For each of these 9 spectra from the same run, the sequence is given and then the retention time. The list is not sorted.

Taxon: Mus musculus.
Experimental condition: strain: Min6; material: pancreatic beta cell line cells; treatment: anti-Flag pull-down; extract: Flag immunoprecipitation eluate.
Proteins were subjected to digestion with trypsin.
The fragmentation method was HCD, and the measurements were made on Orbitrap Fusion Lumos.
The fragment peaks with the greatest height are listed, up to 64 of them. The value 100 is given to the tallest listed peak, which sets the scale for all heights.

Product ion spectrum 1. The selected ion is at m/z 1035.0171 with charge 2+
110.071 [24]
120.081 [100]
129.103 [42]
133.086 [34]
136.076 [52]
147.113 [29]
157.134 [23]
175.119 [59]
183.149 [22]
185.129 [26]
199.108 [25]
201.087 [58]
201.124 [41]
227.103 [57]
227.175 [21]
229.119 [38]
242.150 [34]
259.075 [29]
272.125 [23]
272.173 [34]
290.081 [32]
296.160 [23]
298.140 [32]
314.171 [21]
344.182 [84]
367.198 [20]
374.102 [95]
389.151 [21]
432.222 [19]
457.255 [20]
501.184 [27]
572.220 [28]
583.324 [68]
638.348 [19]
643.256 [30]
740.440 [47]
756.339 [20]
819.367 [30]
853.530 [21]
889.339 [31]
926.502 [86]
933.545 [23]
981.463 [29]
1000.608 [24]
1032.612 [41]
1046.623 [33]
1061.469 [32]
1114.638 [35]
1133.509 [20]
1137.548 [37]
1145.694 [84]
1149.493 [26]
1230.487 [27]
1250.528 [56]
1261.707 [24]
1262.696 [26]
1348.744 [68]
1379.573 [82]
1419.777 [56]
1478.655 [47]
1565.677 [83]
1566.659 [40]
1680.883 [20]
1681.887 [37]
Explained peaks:
120.081 → imm. F
175.119 → y1
272.173 → y2
290.081 → b2
389.151 → b3
432.222 → int VNFA
457.255 → y4
740.440 → y7
853.530 → y8
1000.608 → y9
1114.638 → y10
1261.707 → y11
1348.744 → y12
1419.777 → y13
1680.883 → y15
1681.887 → y15 M+1
Leading candidate: EC[+57.0215]VNFASFNFLGLLANPR
Estimated confidence: 0.99
tR = 107.5 min

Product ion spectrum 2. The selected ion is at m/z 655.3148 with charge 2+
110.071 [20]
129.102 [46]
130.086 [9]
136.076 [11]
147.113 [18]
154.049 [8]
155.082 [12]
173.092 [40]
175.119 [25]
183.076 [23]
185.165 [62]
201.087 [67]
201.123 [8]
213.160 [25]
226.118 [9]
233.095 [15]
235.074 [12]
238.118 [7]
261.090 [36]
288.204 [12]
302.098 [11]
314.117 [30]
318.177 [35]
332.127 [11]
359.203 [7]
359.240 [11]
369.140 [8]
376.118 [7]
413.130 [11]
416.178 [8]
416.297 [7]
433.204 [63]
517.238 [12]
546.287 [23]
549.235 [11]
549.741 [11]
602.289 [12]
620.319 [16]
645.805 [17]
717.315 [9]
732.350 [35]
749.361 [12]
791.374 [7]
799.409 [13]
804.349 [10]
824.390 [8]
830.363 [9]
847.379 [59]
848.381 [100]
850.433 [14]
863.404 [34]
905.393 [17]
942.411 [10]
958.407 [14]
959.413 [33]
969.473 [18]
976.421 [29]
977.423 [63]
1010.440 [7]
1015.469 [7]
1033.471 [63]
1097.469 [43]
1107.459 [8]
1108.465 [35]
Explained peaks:
175.119 → y1
185.165 → a2
213.160 → b2
288.204 → y2
359.240 → y3
517.238 → y9-CH4SO²⁺
549.235 → y9²⁺
549.741 → y9²⁺ M+1
620.319 → y5
749.361 → y6
799.409 → y7-CH4SO
804.349 → b7
863.404 → y7
1010.440 → y8
1033.471 → y9-CH4SO
1097.469 → y9
Leading candidate: IVSM[+15.9949]NENM[+15.9949]ALR
Estimated confidence: 0.99
Probable co-eluting peptide: EAMEDGEIDGNK, 2+, precursor 654.27. Ions: y1 147.113, b2 201.087, y3 318.177, b3 332.127, y4 433.204, y5 546.287, y7 732.350, y8 847.379, y9 976.421, y10 1107.459
tR = 24.7 min

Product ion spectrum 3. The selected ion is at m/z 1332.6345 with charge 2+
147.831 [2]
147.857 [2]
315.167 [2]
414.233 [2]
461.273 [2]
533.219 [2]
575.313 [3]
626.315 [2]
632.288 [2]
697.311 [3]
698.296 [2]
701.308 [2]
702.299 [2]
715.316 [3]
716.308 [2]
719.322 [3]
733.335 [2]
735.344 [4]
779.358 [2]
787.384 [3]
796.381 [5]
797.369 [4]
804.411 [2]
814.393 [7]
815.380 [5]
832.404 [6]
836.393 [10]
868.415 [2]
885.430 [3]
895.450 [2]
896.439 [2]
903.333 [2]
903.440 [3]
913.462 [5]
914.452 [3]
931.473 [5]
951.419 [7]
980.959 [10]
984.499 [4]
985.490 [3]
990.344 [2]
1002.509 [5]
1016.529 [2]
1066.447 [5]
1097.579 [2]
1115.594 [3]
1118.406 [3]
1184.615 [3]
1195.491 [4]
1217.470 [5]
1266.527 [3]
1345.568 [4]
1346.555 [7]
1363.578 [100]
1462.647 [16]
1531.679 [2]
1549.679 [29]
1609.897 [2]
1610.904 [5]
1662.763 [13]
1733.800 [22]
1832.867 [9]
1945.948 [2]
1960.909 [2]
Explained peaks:
315.167 → int NSL
414.233 → int NSLV
461.273 → y4
575.313 → y5
632.288 → b6
701.308 → b7-H2O
702.299 → b7-NH3
719.322 → b7
735.344 → y6
804.411 → a8
814.393 → b8-H2O
815.380 → b8-NH3
832.404 → b8
836.393 → y7
913.462 → b9-H2O
914.452 → b9-NH3
931.473 → b9
951.419 → y8
984.499 → b10-H2O
985.490 → b10-NH3
1002.509 → b10
1066.447 → y9
1097.579 → b11-H2O
1115.594 → b11
1184.615 → b12-H2O
1195.491 → y10
1266.527 → y11
1345.568 → y12-H2O
1346.555 → y12-NH3
1363.578 → y12
1462.647 → y13
1531.679 → y14-H2O
1549.679 → y14
1662.763 → y15
1733.800 → y16
1832.867 → y17
1945.948 → y18
Leading candidate: VSTTENSLVALSVPAEDDTC[+57.0215]NSQVK
Estimated confidence: 0.99
tR = 82.0 min

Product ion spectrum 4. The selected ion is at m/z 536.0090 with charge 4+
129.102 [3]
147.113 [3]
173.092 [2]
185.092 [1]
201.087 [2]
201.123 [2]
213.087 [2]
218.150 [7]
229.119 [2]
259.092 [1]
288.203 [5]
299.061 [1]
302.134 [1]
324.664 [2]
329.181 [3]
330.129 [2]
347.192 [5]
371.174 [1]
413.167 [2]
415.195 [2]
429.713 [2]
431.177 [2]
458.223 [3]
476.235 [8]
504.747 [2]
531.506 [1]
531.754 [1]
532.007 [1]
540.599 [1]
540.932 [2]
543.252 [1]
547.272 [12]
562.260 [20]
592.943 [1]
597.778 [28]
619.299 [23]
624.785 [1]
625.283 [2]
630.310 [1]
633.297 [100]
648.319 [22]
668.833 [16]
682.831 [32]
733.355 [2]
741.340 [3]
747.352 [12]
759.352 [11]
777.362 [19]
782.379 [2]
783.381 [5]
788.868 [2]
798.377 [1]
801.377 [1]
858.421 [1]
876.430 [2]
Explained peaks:
129.102 → y1-H2O
147.113 → y1
173.092 → int TA
201.087 → int AE
201.123 → y2-NH3
218.150 → y2
229.119 → int VE
259.092 → int EE
302.134 → int ETA
324.664 → y6²⁺
329.181 → y3-H2O
330.129 → int AEE
347.192 → y3
415.195 → b3
429.713 → y8-H2O²⁺
431.177 → int ETAE
458.223 → y4-H2O
476.235 → y4
504.747 → b8²⁺
531.506 → precursor-H2O⁴⁺
531.754 → precursor-NH3⁴⁺
532.007 → precursor-NH3⁴⁺ M+1
543.252 → b4
547.272 → y5
562.260 → b9²⁺
597.778 → b10²⁺
619.299 → y17³⁺
624.785 → y12²⁺
625.283 → y12²⁺ M+1
630.310 → y6-H2O
633.297 → b11²⁺
648.319 → y6
682.831 → b12²⁺
747.352 → b13²⁺
759.352 → y7-H2O
777.362 → y7
788.868 → b14-H2O²⁺
858.421 → y8-H2O
876.430 → y8
Leading candidate: REEQPPRDDAAVETAEEAK
Estimated confidence: 0.99
tR = 30.1 min

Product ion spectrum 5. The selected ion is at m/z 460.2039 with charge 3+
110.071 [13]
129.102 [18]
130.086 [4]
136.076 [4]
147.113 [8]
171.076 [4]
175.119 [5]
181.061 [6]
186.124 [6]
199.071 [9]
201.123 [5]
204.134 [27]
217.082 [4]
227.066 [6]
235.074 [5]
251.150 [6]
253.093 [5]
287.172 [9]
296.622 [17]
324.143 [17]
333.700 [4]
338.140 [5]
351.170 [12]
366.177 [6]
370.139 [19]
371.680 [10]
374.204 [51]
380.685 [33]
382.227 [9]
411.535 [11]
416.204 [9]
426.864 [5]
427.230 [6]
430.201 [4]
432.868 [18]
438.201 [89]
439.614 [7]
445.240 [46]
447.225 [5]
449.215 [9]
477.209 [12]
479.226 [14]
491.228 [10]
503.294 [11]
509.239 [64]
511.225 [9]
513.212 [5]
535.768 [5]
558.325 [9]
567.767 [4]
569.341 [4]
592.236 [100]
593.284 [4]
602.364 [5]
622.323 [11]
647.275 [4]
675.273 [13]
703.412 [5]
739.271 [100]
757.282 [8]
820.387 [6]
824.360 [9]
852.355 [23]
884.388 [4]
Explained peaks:
110.071 → imm. H
129.102 → y1-H2O
130.086 → y1-NH3
147.113 → y1
186.124 → y2-H2O
204.134 → y2
217.082 → a2
227.066 → b2-H2O
235.074 → int SM[+15.9949]
251.150 → int LH
253.093 → int HD
287.172 → y3-CH4SO
296.622 → b5-H2O²⁺
351.170 → y3
366.177 → int DLH
370.139 → b6-H2O²⁺
374.204 → y4-CH4SO
438.201 → y4
445.240 → y5-CH4SO
477.209 → b4-H2O
479.226 → y9-CH4SO²⁺
491.228 → y5-H2O
509.239 → y5
511.225 → y9²⁺
513.212 → int LHDM[+15.9949]
535.768 → y10-CH4SO²⁺
558.325 → y6-CH4SO
567.767 → y10²⁺
592.236 → b5-H2O
622.323 → y6
739.271 → b6-H2O
757.282 → b6
820.387 → y8-CH4SO
852.355 → b7-H2O
884.388 → y8
Leading candidate: EDLHDM[+15.9949]LASM[+15.9949]GK
Estimated confidence: 0.99
tR = 29.2 min

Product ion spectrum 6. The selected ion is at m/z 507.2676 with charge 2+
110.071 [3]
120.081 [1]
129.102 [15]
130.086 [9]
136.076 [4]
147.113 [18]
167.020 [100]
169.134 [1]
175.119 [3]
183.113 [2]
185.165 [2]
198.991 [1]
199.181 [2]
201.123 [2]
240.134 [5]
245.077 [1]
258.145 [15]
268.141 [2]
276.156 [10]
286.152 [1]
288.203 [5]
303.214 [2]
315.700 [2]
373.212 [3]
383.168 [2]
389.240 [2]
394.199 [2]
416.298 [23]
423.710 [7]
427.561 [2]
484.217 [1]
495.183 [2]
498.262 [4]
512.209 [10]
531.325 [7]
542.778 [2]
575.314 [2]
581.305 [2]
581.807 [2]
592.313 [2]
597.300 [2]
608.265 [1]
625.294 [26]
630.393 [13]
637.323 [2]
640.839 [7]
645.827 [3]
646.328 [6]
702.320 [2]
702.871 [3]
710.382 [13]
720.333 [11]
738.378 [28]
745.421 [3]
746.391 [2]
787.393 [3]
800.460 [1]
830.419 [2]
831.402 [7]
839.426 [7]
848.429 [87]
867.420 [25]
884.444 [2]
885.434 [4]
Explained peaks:
129.102 → y1-H2O
130.086 → y1-NH3
147.113 → y1
258.145 → y2-H2O
268.141 → b2
276.156 → y2
383.168 → b3
389.240 → y3
484.217 → a4
495.183 → b4-NH3
498.262 → precursor-H2O²⁺
512.209 → b4
597.300 → a5
608.265 → b5-NH3
625.294 → b5
710.382 → a6
738.378 → b6
746.391 → y6
839.426 → a7
867.420 → b7
Leading candidate: [-17.0265]-QRDELIEK
Estimated confidence: 0.99
tR = 30.7 min

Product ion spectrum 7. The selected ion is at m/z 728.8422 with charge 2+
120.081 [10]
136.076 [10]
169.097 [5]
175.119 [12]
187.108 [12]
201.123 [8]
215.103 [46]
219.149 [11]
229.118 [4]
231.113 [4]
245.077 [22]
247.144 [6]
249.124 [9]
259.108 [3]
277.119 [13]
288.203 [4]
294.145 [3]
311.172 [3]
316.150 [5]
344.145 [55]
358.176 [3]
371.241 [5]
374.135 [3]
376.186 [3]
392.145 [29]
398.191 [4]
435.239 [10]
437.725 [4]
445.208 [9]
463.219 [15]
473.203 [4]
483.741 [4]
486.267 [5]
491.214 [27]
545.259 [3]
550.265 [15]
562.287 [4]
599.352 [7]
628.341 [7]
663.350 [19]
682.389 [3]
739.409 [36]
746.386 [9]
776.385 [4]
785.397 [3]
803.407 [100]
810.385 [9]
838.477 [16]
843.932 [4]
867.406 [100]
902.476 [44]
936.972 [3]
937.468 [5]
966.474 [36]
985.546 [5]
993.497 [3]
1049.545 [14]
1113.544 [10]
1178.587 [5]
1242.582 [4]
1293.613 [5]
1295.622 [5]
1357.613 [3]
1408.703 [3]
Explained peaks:
120.081 → imm. F
175.119 → y1
187.108 → a2
201.123 → int LD-CO
215.103 → b2
219.149 → int FV-CO
229.118 → int LD
245.077 → int DE
247.144 → int FV
249.124 → int EF-CO
259.108 → int EF-H2O
277.119 → int EF
288.203 → y2
316.150 → a3
344.145 → b3
358.176 → int EFV-H2O
371.241 → y3-CH4SO
374.135 → int DEF-H2O
376.186 → int EFV
392.145 → int DEF
435.239 → y3
463.219 → a4
473.203 → b4-H2O
483.741 → y8²⁺
486.267 → y4-CH4SO
491.214 → b4
550.265 → y4
599.352 → y5-CH4SO
663.350 → y5
746.386 → y6-CH4SO
803.407 → y7-CH4SO
810.385 → y6
867.406 → y7
902.476 → y8-CH4SO
966.474 → y8
1049.545 → y9-CH4SO
1113.544 → y9
1178.587 → y10-CH4SO
1242.582 → y10
1293.613 → y11-CH4SO
1357.613 → y11
Leading candidate: VDEFVGM[+15.9949]LDM[+15.9949]IR
Estimated confidence: 0.99
tR = 84.7 min

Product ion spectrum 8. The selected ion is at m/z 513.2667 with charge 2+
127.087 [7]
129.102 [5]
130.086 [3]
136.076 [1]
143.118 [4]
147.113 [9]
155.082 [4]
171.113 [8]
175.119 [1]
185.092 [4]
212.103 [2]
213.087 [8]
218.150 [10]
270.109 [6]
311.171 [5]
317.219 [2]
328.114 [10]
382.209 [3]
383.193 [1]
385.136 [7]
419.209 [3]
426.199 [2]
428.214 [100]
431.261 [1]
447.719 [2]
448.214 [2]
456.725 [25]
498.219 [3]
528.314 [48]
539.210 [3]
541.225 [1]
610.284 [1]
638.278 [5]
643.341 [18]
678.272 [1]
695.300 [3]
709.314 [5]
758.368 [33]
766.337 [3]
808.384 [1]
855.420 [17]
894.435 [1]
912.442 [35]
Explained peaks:
127.087 → int GP-CO
129.102 → y1-H2O
130.086 → y1-NH3
143.118 → a2
147.113 → y1
155.082 → int GP
171.113 → b2
185.092 → int PD-CO
212.103 → int PN
213.087 → int PD
218.150 → y2
270.109 → int GPD
311.171 → int PNV
317.219 → y3
328.114 → int PDD
382.209 → int PNVA
383.193 → b4
385.136 → int GPDD
419.209 → y8-H2O²⁺
426.199 → int DPNV
428.214 → y8²⁺
431.261 → y4
447.719 → y9-H2O²⁺
448.214 → y9-NH3²⁺
456.725 → y9²⁺
498.219 → b5
528.314 → y5
539.210 → int PDDPN
638.278 → int PDDPNV
643.341 → y6
709.314 → b7
758.368 → y7
808.384 → b8
855.420 → y8
894.435 → y9-H2O
912.442 → y9
Leading candidate: LGPDDPNVAK
Estimated confidence: 0.99
tR = 27.8 min

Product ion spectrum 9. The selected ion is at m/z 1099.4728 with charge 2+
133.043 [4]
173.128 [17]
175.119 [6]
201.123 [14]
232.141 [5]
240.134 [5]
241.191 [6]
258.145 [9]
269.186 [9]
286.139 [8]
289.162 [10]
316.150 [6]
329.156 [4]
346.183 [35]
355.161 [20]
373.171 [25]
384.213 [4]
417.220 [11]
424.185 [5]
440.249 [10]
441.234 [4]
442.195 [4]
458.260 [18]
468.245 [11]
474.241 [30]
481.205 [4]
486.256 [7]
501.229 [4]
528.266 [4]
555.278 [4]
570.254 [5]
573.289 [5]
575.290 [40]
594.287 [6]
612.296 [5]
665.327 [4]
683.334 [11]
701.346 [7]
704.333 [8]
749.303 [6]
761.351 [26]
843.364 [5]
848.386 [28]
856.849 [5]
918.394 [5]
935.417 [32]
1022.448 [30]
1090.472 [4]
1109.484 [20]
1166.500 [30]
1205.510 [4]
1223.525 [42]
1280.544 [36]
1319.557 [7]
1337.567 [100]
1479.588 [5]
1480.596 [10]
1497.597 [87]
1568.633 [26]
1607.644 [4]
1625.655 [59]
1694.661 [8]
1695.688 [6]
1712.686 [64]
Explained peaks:
133.043 → imm. C(cam)
173.128 → a2
175.119 → y1
201.123 → b2
232.141 → y2
240.134 → int GLS-H2O
258.145 → int GLS
286.139 → int LDG
289.162 → y3
316.150 → b3
329.156 → y4-NH3
346.183 → y4
355.161 → b4-H2O
373.171 → b4
417.220 → y5
458.260 → a5
468.245 → b5-H2O
474.241 → y6
486.256 → b5
555.278 → b6-H2O
573.289 → b6
575.290 → y7
612.296 → b7-H2O
683.334 → b8-H2O
701.346 → b8
704.333 → y8
749.303 → y18²⁺
761.351 → y9
843.364 → b9-H2O
848.386 → y10
856.849 → y21²⁺
918.394 → b10
935.417 → y11
1022.448 → y12
1090.472 → precursor-H2O²⁺
1109.484 → y13
1166.500 → y14
1205.510 → y15-H2O
1223.525 → y15
1280.544 → y16
1319.557 → y17-H2O
1337.567 → y17
1479.588 → y18-H2O
1480.596 → y18-H2O M+1
1497.597 → y18
1568.633 → y19
1607.644 → y20-H2O
1625.655 → y20
1712.686 → y21
Leading candidate: SLDGLSGAC[+57.0215]GGGGSSSSGETGAGGGR
Estimated confidence: 0.99
tR = 38.2 min